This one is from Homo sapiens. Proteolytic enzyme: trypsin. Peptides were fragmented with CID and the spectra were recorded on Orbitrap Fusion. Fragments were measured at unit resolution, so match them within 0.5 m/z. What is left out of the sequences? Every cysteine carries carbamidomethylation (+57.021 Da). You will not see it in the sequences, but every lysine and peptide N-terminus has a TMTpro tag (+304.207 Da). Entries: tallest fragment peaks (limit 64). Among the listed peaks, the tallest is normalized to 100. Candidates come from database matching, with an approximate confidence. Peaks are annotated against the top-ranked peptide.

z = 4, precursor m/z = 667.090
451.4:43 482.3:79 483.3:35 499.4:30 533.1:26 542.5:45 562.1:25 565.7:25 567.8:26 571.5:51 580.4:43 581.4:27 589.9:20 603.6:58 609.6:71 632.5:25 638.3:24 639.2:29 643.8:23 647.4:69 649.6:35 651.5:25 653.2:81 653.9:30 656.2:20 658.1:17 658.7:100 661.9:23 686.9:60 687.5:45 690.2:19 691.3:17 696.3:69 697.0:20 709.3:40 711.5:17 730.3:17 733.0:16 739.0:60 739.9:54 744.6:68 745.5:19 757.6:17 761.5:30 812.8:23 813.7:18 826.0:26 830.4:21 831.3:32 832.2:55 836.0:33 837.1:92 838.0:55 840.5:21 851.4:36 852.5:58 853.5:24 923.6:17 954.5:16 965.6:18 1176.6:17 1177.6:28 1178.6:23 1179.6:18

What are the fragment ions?
m/z 451.4: y1+
m/z 499.4: b3++
m/z 542.5: b8+++
m/z 571.5: b9+++
m/z 580.4: y2+
m/z 589.9: y7++
m/z 609.6: b10+++
m/z 643.8: y13+++
m/z 647.4: y8++
m/z 653.2: b11+++
m/z 686.9: b6++
m/z 709.3: y3+
m/z 744.6: b7++
m/z 812.8: b8++
m/z 840.5: y4+
m/z 954.5: y5+

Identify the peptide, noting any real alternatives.
KMEPYDDHSNMEEK
How sure: firm, 99%

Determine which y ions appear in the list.
y1, y2, y3, y4, y5, y7, y8 and y13.

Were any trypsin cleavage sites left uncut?
It contains 1, located after K1.